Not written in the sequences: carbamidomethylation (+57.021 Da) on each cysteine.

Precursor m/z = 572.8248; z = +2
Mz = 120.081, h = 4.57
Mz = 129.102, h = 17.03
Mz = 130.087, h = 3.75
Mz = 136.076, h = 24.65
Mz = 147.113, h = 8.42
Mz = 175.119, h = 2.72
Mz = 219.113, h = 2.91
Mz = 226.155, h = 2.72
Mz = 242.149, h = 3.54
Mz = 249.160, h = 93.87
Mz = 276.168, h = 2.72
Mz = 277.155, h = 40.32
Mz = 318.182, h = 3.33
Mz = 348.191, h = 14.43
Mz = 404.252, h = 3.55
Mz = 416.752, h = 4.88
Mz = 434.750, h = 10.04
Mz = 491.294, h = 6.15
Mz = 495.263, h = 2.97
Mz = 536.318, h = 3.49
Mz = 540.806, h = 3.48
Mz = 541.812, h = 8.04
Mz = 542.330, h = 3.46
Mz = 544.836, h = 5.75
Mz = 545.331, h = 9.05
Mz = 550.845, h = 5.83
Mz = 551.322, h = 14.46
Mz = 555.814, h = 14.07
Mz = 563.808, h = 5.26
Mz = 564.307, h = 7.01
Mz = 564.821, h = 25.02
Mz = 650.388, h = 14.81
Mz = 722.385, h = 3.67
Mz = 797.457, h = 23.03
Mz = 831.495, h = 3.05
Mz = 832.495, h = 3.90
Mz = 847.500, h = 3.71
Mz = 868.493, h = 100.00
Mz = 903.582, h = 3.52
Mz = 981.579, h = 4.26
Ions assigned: 147.113: y1 +K | 404.252: y3 +KE | 551.322: y4 +F | 276.168: y4 2+ | 650.388: y5 +V | 797.457: y6 +F | 868.493: y7 +A | 434.750: y7 2+ | 981.579: y8 +I | 491.294: y8 2+ | 277.155: b2 +YI | 348.191: b3 +A | 495.263: b4 +F | 129.102: y1-H2O | 130.087: y1-NH3 | 249.160: a2 | 564.307: parent-NH3 2+ | 219.113: int(AF) | 318.182: int(AFV) | 120.081: F immonium | 136.076: Y immonium
Proposed peptide: YIAFVFKEK (0.99)
Elemental formula: C58H85N11O13
Error: +1.9 ppm
Matched intensity: 78%
Order taken from the database: K7-E8

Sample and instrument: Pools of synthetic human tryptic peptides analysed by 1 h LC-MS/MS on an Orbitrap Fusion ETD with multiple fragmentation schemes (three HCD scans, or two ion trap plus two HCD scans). The sample: run type: standard. Fragmentation by HCD. Origin: chemical peptide synthesis.